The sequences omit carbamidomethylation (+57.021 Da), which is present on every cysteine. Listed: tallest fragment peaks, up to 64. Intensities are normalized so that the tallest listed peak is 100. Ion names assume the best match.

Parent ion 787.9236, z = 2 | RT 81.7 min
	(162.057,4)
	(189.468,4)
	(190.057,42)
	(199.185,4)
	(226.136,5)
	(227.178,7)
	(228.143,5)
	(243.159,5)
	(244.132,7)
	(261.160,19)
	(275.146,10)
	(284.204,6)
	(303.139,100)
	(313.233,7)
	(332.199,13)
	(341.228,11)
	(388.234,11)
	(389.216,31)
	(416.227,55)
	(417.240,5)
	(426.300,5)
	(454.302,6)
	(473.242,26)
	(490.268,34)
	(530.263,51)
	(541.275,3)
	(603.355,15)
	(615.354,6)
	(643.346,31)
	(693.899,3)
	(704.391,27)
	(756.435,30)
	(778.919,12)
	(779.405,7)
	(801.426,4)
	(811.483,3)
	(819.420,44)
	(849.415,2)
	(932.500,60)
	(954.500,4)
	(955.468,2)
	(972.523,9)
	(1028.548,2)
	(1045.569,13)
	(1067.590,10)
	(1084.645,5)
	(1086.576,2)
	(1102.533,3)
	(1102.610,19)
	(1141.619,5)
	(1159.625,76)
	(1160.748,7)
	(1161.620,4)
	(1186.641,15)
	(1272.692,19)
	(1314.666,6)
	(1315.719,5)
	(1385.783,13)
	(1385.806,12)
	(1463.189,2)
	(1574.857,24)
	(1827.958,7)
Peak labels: y(2) (261.160), y(3) (332.199), y(4) (389.216), y(5) (490.268), y(6) (603.355), y(7) (704.391), y(8) (819.420), y(9) (932.500), y(10) (1045.569), y(11) (1102.610), y(12) (1159.625), y(13) (1272.692), y(14) (1385.806), b(1) (190.057), b(2) (303.139), b(3) (416.227), b(4) (473.242), b(5) (530.263), b(6) (643.346), b(7) (756.435), b(9) (972.523), b(11) (1186.641), y(2)-17 (244.132), y(10)-17 (1028.548), y(12)-18 (1141.619), b(9)-18 (954.500), b(10)-18 (1067.590), a(1) (162.057), a(2) (275.146), a(3) (388.234), a(6) (615.354), precursor-18^2 (778.919), precursor-17^2 (779.405), precursor (1574.857), internal LL (227.178)
Assignment: (ac)-M(ox)LLGGLIDTLTGANK - near certain
PTMs: acetylation on the N-terminus and oxidation on M1
Monoisotopic mass: 1573.8385 Da
Share of listed intensity explained: 86%
Bond coverage: 13 of 14
Order not fixed by the main ion series: N14-K15

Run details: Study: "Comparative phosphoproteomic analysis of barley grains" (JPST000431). The study asks how abscisic acid signalling through protein phosphorylation changes during after-ripening, when barley seed dormancy is lost. Phosphoproteomes of embryos from barley grains were compared. Experimental condition: organism: Hordeum vulgare; material: seed embryo; extract: phosphopeptide enrichment (HAMMOC). The proteins had been digested by trypsin. MS instrument: TripleTOF 5600.